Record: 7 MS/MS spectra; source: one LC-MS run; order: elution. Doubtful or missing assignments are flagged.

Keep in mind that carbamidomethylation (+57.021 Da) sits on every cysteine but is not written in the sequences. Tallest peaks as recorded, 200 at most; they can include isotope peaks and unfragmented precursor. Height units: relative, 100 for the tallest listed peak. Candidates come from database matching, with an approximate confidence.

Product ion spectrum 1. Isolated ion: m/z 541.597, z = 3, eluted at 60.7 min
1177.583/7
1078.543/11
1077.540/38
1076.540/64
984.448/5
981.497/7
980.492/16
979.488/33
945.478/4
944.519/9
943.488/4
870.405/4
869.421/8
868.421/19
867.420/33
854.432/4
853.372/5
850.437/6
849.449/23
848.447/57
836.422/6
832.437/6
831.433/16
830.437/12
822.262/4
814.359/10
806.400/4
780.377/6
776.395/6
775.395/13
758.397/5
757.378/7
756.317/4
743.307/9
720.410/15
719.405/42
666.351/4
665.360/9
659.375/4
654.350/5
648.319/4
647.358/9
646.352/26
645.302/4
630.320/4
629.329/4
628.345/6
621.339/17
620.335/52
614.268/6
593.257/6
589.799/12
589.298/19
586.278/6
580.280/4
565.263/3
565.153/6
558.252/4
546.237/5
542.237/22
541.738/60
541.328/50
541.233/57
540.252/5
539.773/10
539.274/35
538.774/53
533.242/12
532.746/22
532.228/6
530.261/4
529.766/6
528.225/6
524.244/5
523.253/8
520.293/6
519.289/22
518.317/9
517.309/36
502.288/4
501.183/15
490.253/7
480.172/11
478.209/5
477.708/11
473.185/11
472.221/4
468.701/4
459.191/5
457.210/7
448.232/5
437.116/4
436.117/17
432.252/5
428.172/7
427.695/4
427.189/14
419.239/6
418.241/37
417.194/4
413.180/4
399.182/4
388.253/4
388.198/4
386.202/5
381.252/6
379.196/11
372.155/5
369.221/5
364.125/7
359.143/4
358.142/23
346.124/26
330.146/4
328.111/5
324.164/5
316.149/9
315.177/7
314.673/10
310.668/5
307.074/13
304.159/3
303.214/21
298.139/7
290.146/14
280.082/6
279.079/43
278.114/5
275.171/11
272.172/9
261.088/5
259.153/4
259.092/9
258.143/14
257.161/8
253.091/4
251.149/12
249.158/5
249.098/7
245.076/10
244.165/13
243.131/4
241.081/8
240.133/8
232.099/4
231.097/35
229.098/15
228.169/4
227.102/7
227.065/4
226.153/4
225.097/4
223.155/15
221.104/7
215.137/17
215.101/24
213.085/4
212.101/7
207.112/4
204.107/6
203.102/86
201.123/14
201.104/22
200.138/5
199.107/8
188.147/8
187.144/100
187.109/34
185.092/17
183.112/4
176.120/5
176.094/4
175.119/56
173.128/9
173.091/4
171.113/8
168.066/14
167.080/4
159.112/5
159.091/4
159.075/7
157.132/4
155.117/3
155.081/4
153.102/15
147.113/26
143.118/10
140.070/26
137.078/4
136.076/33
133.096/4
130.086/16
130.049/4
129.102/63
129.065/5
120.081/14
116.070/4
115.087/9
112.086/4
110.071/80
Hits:
  TEDVTPMEVTSEKR via the M+1 peak (99%)
Cleavages seen: 12 of 13
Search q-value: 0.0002
From protein: Nuclear factor of activated T-cells 5 (Nfat5, Q9WV30)
Organism: Mus musculus
Matched peaks:
mz,ion
203.102,a2+
1076.540,y9+
848.447,y7+
175.119,y1+
538.774,y9++
620.335,y5+
719.405,y6+
1077.540,y9+ isotope
231.097,b2+
539.274,y9++ isotope
979.488,y8+
346.124,b3+
358.142,int. PME
849.449,y7+ isotope
519.289,y4+
303.214,y2+
589.298,y10++
621.339,y5+ isotope
831.433,y7-H2O+ isotope
980.492,y8+ isotope
720.410,y6+ isotope
830.437,y7-H2O+
589.799,y10++ isotope
1078.543,y9+ 2nd isotope
539.773,y9++ 2nd isotope
316.149,int. DVT
298.139,int. DVT-H2O
490.253,y8++
1177.583,y10+
457.210,int. PMEV
981.497,y8+ 2nd isotope
204.107,a2+ isotope
528.225,b5-H2O+
520.293,y4+ isotope
832.437,y7-H2O+ 2nd isotope
529.766,y9-H2O++
459.191,int. TPME
176.120,y1+ isotope
328.111,b3-H2O+
432.252,y3+
310.668,y5++
546.237,b5+
330.146,int. TPM
213.085,b2-H2O+
232.099,b2+ isotope
530.261,y9-NH3++
112.086,immonium R-NH3
756.317,b7-H2O+
630.320,y11-NH3++
359.143,int. PME isotope

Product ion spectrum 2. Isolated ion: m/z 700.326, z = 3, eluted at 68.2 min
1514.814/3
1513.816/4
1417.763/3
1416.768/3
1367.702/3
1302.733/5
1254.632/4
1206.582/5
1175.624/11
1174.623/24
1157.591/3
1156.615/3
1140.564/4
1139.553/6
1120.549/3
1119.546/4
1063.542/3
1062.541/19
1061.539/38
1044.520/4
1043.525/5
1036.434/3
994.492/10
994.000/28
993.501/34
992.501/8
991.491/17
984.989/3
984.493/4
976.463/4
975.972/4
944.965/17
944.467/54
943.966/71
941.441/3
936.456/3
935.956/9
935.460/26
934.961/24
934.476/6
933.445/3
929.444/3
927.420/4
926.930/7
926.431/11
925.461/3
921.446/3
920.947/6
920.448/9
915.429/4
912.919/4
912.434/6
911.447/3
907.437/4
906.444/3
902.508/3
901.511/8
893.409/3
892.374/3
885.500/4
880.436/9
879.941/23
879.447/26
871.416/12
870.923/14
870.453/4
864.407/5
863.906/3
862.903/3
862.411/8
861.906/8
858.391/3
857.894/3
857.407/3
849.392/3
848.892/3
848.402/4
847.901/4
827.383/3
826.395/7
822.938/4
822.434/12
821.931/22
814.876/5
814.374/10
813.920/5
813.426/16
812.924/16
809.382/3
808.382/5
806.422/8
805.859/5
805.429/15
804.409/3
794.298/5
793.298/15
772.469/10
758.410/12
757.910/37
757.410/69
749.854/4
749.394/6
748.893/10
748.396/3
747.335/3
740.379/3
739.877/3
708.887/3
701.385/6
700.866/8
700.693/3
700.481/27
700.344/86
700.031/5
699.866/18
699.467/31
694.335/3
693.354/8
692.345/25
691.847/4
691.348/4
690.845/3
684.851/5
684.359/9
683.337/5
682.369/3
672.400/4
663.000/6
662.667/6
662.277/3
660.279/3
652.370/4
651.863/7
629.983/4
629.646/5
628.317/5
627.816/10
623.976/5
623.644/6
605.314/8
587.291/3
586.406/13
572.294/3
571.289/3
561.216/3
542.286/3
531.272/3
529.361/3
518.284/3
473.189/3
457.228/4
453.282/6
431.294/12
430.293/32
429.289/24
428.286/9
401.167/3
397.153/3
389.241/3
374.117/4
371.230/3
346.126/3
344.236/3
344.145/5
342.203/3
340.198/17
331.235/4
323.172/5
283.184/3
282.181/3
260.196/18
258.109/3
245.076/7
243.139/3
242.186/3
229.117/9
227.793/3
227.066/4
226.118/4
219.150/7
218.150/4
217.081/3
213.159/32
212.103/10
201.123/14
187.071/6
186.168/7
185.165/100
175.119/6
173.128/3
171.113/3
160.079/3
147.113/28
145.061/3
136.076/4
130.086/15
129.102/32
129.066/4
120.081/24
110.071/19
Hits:
  MTKSDDDVSGAGELSSEELK via the M+1 peak (90%)
Cleavages seen: 12 of 19
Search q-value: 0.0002
From protein: DNA replication licensing factor MCM7 (Mcm7, Q61881)
Organism: Mus musculus
Matched peaks:
mz,ion
129.102,y1-H2O+
147.113,y1+
692.345,y6+
260.196,y2+
991.491,y9+
130.086,y1-NH3+
793.298,b7+
805.429,y7+
693.354,y6+ isotope
992.501,y9+ isotope
605.314,y5+
934.476,y8+
1206.582,y12+
794.298,b7+ isotope
1119.546,y11+
242.186,y2-H2O+
389.241,y3+
892.374,b8+
1120.549,y11+ isotope
397.153,b7++
518.284,y4+
371.230,y3-H2O+

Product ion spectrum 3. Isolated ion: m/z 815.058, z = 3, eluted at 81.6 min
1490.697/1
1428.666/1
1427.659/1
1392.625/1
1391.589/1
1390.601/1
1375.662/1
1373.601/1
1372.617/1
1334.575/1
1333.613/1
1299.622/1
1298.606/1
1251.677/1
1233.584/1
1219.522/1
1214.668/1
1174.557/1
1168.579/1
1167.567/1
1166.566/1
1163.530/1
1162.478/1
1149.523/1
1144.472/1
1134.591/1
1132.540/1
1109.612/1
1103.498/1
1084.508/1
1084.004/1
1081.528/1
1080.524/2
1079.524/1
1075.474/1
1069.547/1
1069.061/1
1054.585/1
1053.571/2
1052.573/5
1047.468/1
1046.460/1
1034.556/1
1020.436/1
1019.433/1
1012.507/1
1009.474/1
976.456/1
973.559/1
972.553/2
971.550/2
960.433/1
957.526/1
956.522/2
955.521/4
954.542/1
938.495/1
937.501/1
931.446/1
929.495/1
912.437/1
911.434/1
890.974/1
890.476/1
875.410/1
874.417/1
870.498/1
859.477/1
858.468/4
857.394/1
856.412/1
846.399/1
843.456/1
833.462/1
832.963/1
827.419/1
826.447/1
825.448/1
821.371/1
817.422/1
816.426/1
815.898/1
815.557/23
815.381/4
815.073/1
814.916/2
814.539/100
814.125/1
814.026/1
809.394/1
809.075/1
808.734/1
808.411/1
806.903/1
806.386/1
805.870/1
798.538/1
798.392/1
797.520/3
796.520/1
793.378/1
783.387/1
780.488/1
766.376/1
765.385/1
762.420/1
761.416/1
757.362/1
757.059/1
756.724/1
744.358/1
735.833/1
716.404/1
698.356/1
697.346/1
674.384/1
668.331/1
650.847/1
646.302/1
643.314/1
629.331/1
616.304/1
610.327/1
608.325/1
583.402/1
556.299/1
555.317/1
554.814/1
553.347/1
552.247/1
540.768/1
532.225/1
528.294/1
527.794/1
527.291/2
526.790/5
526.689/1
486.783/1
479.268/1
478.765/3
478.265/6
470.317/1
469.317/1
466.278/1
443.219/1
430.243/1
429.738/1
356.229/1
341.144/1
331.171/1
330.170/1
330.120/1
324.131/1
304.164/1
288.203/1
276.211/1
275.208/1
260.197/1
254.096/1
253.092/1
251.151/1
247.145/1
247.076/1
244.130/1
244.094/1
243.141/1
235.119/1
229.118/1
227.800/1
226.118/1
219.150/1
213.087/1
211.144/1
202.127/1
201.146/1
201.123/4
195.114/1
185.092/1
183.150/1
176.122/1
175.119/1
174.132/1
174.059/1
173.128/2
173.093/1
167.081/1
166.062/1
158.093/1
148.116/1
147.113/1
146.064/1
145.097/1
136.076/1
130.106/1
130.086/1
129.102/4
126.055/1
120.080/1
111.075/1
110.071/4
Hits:
  DLSDTDKVGDGATDPPPSSAVELR via the M+1 peak (99%)
Cleavages seen: 12 of 23
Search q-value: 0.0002
From protein: A-kinase anchor protein 13 (Akap13, E9Q394)
Organism: Mus musculus
Matched peaks:
mz,ion
478.265,y9++
526.790,y10++
1052.573,y10+
955.521,y9+
201.123,a2+
858.468,y8+
478.765,y9++ isotope
527.291,y10++ isotope
956.522,y9+ isotope
1053.571,y10+ isotope
175.119,y1+
229.118,b2+
859.477,y8+ isotope
1390.601,b14+
429.738,y8++
874.417,b8+
288.203,y2+
761.416,y7+
1046.460,b10+
185.092,int. PS
479.268,y9++ 2nd isotope
527.794,y10++ 2nd isotope
1047.468,b10+ isotope
195.114,int. PP
202.127,a2+ isotope
938.495,y9-NH3+
762.420,y7+ isotope
957.526,y9+ 2nd isotope
244.130,int. DK
1034.556,y10-H2O+
430.243,y8++ isotope
674.384,y6+
528.294,y10++ 3rd isotope
532.225,b5+
856.412,b8-H2O+
173.093,int. AT
857.394,b8-NH3+
145.097,int. AT-CO
176.122,y1+ isotope
158.093,y1-NH3+
244.094,int. DGA
167.081,int. PS-H2O
213.087,int. DP
552.247,b11++

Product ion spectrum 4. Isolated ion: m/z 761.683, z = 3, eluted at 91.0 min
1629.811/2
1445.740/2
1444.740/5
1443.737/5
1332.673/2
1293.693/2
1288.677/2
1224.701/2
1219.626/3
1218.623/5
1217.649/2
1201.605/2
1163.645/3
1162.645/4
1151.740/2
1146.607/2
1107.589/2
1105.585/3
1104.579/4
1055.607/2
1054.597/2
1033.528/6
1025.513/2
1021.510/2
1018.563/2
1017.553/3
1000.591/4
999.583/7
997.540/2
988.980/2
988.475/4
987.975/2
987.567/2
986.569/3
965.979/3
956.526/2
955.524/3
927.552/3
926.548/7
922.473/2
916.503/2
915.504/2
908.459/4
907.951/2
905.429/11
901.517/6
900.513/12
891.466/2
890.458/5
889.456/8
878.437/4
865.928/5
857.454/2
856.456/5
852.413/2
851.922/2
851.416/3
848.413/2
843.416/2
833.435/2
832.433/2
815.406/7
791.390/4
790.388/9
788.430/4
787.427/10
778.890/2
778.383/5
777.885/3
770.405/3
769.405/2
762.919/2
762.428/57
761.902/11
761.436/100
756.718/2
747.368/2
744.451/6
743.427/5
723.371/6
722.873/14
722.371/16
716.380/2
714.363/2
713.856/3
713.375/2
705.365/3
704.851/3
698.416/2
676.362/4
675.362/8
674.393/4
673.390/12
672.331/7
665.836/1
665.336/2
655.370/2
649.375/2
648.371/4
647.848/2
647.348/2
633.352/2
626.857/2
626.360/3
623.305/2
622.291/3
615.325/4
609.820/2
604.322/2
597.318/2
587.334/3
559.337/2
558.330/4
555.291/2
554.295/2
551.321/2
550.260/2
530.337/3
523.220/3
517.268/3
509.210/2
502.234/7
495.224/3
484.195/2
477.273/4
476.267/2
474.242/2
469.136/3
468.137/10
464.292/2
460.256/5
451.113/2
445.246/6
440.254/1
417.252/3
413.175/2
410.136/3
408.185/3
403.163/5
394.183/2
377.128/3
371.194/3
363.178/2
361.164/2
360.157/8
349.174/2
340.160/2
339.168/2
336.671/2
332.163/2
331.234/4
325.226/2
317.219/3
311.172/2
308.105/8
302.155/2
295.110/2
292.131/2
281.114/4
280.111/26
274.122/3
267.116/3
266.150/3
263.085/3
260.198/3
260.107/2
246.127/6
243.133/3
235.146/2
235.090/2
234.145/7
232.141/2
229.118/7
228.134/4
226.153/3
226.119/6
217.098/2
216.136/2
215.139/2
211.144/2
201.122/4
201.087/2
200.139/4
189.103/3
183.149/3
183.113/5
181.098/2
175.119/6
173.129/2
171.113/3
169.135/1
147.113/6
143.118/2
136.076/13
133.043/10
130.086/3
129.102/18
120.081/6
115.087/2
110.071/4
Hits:
  CFCLEEPQNSKVDAQLMGR via the M+1 peak (99%)
Cleavages seen: 15 of 18
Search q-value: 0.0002
From protein: Collagen alpha-1(XVI) chain (Col16a1, Q8BLX7)
Organism: Mus musculus
Matched peaks:
mz,ion
280.111,a2+
722.371,y13++
722.873,y13++ isotope
133.043,a1+
468.137,b3+
790.388,y7+
889.456,y8+
308.105,b2+
675.362,y6+
120.081,immonium F
175.119,y1+
723.371,y13++ 2nd isotope
890.458,y8+ isotope
1443.737,y13+
1444.740,y13+ isotope
1218.623,y11+
778.383,y14-NH3++
403.163,int. CLE
281.114,a2+ isotope
1104.579,y10+
988.475,y17++ isotope
791.390,y7+ isotope
676.362,y6+ isotope
908.459,y16++ isotope
1017.553,y9+
1219.626,y11+ isotope
1105.585,y10+ isotope
777.885,y14-H2O++
851.416,y15++
713.856,y13-NH3++
469.136,b3+ isotope
340.160,int. PQN
1018.563,y9+ isotope
232.141,y2+
665.336,y12-NH3++
476.267,y4+
604.322,y5+
907.951,y16++
363.178,y3+
1445.740,y13+ 2nd isotope
714.363,y13-NH3++ isotope
987.975,y17++
555.291,int. PQNSK
988.980,y17++ 2nd isotope
1201.605,y11-NH3+
609.820,y11++
851.922,y15++ isotope
891.466,y8+ 2nd isotope
302.155,int. LMG
713.375,y13-H2O++
778.890,y14-NH3++ isotope
665.836,y12-NH3++ isotope

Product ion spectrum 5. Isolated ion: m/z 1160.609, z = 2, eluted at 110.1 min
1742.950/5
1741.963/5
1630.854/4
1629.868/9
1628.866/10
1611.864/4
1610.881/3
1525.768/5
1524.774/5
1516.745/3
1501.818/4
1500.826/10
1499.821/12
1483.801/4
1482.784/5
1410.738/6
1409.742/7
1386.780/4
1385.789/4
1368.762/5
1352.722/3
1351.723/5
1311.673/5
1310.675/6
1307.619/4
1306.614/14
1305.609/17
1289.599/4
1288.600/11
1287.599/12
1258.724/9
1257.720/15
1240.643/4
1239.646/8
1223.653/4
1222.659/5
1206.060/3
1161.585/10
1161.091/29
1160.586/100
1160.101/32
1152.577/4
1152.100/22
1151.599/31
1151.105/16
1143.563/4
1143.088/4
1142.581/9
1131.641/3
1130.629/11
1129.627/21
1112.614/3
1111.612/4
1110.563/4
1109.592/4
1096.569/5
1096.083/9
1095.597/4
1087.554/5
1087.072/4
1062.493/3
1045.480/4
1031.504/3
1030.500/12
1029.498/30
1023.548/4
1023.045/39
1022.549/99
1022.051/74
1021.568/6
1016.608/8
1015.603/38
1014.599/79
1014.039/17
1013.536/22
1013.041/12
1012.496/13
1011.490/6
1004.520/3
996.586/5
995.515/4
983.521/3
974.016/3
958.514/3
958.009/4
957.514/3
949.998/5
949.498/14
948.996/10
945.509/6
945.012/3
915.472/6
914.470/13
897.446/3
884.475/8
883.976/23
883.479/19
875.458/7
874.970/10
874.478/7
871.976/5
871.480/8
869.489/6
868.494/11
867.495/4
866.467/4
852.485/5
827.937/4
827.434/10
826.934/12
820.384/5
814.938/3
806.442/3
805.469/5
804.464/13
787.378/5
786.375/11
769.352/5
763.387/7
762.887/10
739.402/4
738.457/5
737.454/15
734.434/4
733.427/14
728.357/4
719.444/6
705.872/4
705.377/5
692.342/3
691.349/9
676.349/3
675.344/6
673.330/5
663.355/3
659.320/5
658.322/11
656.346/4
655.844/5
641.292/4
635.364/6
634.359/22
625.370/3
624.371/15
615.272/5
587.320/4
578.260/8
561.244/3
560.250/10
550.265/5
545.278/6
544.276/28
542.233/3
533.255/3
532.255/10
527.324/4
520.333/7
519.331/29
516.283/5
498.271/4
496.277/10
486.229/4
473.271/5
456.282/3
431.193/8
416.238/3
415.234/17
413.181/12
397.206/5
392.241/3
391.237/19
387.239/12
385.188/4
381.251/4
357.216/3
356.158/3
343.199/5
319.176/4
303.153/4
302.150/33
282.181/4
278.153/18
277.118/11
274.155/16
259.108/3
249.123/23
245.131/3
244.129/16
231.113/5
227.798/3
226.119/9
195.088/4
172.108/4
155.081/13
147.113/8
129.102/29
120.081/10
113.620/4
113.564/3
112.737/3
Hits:
  EFPGFLENQKDPLAVDKIMK via the M+1 peak (99%)
Cleavages seen: 16 of 19
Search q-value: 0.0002
From protein: Protein S100-A10 (S100a10, P08207)
Organism: Mus musculus
Matched peaks:
mz,ion
1022.549,y18++ isotope
1014.599,y9+
1022.051,y18++
1023.045,y18++ 2nd isotope
1015.603,y9+ isotope
302.150,int. FPG
1160.101,prec++
1151.599,prec-NH3++
129.102,y1-H2O+
519.331,y4+
544.276,int. PGFLE
249.123,a2+
634.359,y5+
1152.100,prec-NH3++ isotope
1013.536,y18-NH3++
1129.627,y10+
391.237,y3+
278.153,y2+
1305.609,b11+
415.234,int. PGFL
1014.039,y18-NH3++ isotope
1151.105,prec-H2O++
244.129,int. KD
1257.720,y11+
624.371,int. PLAVDK
1306.614,b11+ isotope
733.427,y6+
804.464,y7+
155.081,int. PG
1287.599,b11-H2O+
1499.821,y13+
413.181,b4-H2O+
1013.041,y18-H2O++
658.322,int. PGFLEN
1288.600,b11-H2O+ isotope
277.118,b2+
1130.629,y10+ isotope
1500.826,y13+ isotope
560.250,b5-H2O+
1628.866,y14+
496.277,int. PLAVD
120.081,immonium F
1258.724,y11+ isotope
1629.868,y14+ isotope
691.349,b6+
578.260,b5+
431.193,b4+
1016.608,y9+ 2nd isotope
147.113,y1+
871.480,y15++
520.333,y4+ isotope
635.364,y5+ isotope
545.278,int. PGFLE isotope
945.509,y16++ isotope
673.330,b6-H2O+
871.976,y15++ isotope
805.469,y7+ isotope
659.320,int. PGFLEN isotope
1482.784,y13-NH3+
1741.963,y15+
343.199,int. VDK
550.265,a5+
996.586,y9-H2O+
1368.762,y12-NH3+
397.206,int. DPLA
820.384,b7+
1023.548,y18++ 3rd isotope
1111.612,y10-H2O+
381.251,int. PLAV
1385.789,y12+
734.434,y6+ isotope
282.181,int. PLA
303.153,int. FPG isotope
486.229,int. NQKD
1289.599,b11-H2O+ 2nd isotope
1501.818,y13+ 2nd isotope
1307.619,b11+ 2nd isotope
1112.614,y10-H2O+ isotope
1062.493,b9+
625.370,int. PLAVDK isotope
245.131,int. IM
456.282,int. VDKI
945.012,y16++
814.938,y14++
356.158,b3-H2O+
259.108,b2-H2O+
392.241,y3+ isotope
416.238,int. PGFL isotope
1131.641,y10+ 2nd isotope

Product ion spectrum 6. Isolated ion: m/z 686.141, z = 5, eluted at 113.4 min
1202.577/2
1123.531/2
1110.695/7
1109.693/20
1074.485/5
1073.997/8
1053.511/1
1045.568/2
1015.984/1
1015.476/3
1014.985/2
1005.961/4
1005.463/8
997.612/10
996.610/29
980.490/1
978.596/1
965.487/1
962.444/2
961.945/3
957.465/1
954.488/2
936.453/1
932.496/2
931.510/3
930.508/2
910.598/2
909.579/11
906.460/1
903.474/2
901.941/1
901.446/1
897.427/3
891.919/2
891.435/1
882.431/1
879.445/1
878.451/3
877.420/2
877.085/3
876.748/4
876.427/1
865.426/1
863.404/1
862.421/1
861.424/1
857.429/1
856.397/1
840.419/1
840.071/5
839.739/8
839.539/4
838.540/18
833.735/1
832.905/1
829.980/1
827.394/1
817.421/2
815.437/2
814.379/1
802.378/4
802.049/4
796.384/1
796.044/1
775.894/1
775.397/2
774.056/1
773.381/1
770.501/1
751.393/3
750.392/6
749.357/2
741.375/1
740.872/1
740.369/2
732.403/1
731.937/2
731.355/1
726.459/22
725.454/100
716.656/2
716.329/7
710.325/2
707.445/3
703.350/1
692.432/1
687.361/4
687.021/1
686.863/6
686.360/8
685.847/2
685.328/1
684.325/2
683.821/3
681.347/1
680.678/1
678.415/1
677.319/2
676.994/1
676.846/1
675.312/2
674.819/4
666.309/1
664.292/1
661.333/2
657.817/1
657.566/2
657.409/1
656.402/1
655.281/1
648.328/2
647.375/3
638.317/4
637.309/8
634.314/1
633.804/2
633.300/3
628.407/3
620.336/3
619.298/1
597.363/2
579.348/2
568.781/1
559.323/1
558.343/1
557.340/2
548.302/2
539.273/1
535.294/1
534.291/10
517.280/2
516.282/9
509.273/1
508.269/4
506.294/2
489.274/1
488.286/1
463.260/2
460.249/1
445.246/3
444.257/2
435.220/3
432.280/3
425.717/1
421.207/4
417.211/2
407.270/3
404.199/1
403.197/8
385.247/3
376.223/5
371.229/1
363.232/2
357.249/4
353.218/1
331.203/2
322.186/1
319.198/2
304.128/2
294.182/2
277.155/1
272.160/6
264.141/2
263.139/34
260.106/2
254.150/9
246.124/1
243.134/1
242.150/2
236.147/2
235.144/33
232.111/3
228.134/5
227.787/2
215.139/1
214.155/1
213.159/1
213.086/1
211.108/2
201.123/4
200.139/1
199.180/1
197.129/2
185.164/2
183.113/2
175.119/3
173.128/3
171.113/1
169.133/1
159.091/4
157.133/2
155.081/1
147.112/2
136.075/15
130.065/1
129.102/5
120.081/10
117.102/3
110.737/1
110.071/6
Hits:
  CVIKHPN[+0.9840]GTQETILLNHTFNETQIEWFR (70%)
  CVIKHPNGTQ[+0.9840]ETILLNHTFNETQIEWFR (10%)
  something else (20%)
Too few site-determining ions to place the modification firmly.
Matched peaks under the best match:
mz,ion
120.081,immonium F
637.309,y4+
750.392,y5+
110.071,immonium H
159.091,immonium W
508.269,y3+
638.317,y4+ isotope
674.819,b12-H2O++
878.451,y6+
175.119,y1+
232.111,a2+
751.393,y5+ isotope
633.300,b11++
620.336,b5-H2O+
683.821,b12++
260.106,b2+
675.312,b12-NH3++
740.369,b13++
633.804,b11++ isotope
684.325,b12++ isotope
861.424,y6-NH3+
731.355,b13-H2O++
740.872,b13++ isotope
619.298,y4-H2O+
965.487,y15-H2O++
568.781,b10++
741.375,b13++ 2nd isotope
509.273,y3+ isotope
862.421,y6-NH3+ isotope
322.186,y2+
857.429,prec++++
425.717,b7++
246.124,y3-NH3++

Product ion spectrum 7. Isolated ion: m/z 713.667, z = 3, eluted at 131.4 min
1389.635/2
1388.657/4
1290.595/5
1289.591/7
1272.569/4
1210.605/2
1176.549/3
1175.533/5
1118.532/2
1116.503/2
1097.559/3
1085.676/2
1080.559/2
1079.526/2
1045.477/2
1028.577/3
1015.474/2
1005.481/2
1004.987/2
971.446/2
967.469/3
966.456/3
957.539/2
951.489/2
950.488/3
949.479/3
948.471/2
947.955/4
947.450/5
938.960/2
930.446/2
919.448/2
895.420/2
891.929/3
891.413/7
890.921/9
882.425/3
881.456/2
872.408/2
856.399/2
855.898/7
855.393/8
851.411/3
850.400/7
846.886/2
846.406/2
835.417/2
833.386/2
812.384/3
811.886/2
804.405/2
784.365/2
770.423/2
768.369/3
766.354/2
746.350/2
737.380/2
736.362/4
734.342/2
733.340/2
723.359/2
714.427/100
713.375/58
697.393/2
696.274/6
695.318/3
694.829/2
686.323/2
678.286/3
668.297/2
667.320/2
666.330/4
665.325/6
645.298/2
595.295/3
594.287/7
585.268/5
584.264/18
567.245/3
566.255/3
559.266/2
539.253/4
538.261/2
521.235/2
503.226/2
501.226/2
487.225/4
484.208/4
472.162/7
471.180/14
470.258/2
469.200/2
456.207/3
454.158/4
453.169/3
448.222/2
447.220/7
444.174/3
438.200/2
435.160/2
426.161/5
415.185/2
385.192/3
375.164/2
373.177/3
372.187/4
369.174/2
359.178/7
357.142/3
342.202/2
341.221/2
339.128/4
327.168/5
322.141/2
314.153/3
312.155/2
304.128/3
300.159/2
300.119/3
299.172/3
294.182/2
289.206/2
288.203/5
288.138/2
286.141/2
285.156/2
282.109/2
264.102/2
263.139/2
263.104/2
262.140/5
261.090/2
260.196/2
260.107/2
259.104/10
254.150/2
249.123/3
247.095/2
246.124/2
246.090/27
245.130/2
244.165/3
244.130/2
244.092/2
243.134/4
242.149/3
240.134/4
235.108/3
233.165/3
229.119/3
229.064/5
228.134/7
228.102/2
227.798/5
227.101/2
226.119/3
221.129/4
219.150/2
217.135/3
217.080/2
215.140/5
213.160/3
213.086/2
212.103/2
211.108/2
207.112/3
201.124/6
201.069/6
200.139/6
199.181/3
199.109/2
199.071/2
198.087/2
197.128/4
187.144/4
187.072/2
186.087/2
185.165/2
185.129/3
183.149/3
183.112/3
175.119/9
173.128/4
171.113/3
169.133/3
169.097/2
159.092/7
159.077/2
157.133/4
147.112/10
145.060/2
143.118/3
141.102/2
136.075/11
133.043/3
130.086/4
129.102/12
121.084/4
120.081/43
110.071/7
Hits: unassigned

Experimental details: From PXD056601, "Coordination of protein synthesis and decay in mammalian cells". Sample origin: Mus musculus. Digestion enzyme: trypsin. Setup: Orbitrap Exploris 480, HCD.